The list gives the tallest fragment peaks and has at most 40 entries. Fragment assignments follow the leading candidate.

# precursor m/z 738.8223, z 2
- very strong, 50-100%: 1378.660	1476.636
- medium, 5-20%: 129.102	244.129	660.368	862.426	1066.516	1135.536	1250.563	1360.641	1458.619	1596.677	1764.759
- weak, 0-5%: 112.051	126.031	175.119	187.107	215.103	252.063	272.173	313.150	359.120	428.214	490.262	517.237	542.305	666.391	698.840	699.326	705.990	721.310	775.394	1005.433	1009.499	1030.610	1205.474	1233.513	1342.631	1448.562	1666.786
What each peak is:
| m/z | ion |
|---|---|
| 175.12 | y1 |
| 272.17 | y2 |
| 660.37 | y6 |
| 775.39 | y7 |
| 862.43 | y8 |
| 1009.50 | y9 |
| 1066.52 | y10 |
| 1233.51 | y11 |
| 244.13 | b2 |
| 1205.47 | b11 |
| 1135.54 | y11-H3PO4 |
| 1250.56 | y12-H3PO4 |
| 313.15 | b3-H3PO4 |
| 517.24 | b5-H3PO4 |
| 1476.64 | parent |
Candidates, best first:
1) KDS[Phospho]GFSDSSTLPR: almost certain, 99%
PTMs: phosphorylation on S3
Chemical formula: C58H94N17O26P
Monoisotopic mass: 1475.6294 Da
Error: +0.5 ppm
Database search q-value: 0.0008
Precursor neutral mass: 1475.630 Da

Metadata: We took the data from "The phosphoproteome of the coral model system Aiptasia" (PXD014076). Sample origin: Exaiptasia diaphana. Experimental condition: material: whole anemones; extract: TiO2 phosphopeptide enrichment after high pH fractionation. Digestion protease: trypsin. Note that fragments of known charge are reported as if singly charged.